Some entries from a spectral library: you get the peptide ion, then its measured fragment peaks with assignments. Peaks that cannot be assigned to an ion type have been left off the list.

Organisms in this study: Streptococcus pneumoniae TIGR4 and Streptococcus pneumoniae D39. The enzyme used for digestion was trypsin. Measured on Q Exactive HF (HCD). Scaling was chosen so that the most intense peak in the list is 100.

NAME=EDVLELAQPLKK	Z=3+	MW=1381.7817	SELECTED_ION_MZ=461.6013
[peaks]
  101.071(27.10) "Q immonium"
  129.102(72.12) "y1-H2O"
  227.066(16.38) "b2-H2O"
  245.075(17.15) "b2"
  275.209(29.64) "y2"
  339.237(51.12) "internal PLK"
  485.342(100.00) "y4"
  596.378(27.25) "y5-NH3"
  684.435(46.17) "y6"
  797.519(36.16) "y7"
Match confidence: 99%